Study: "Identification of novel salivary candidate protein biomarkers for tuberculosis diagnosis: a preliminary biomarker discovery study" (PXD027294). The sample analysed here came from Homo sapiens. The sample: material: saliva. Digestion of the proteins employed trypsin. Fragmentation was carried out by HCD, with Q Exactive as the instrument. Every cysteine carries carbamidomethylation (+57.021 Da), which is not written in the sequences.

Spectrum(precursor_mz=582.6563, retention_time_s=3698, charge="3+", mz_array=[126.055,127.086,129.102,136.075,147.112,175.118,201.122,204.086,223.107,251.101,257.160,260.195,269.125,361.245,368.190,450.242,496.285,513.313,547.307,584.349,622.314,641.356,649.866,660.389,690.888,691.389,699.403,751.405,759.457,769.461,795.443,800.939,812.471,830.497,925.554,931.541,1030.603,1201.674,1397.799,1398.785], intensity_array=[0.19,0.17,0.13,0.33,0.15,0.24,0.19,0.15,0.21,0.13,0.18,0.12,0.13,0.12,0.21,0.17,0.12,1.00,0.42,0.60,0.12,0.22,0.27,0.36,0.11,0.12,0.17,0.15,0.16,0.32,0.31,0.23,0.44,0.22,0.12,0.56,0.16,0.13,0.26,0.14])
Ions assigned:
136.075  imm. Y
175.118  y1
257.160  y4(2+)
496.285  y4-17
513.313  y4
584.349  y5
795.443  y7-17
812.471  y7
925.554  y8
Best candidate: AALSYVSEIGK[Carbamyl]APLQR
Probability: 40%
Precursor neutral mass: 1744.947 Da